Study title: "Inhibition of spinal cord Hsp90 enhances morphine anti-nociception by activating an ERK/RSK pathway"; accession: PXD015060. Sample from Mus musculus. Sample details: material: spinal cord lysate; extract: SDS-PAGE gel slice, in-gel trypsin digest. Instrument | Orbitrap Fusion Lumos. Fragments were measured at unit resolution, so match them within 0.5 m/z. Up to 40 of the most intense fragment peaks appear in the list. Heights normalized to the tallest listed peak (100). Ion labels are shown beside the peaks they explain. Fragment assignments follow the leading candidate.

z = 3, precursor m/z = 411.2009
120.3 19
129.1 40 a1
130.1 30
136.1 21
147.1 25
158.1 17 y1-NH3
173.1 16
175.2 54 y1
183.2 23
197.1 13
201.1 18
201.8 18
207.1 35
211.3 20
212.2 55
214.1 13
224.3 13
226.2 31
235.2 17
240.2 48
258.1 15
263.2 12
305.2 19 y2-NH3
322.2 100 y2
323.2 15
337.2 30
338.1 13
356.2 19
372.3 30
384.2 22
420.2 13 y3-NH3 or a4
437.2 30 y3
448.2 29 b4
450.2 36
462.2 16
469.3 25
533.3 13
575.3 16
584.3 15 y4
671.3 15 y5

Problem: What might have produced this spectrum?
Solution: RM[+15.9949]GSISFDFR (confidence 0.99)

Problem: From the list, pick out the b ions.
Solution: b4.

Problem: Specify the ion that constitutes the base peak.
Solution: m/z 322.2 = y2; the last 2 residues (FR), charge 1+.

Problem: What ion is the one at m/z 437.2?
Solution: At m/z 437.2: y3, corresponding to the last 3 residues (DFR), charge 1+.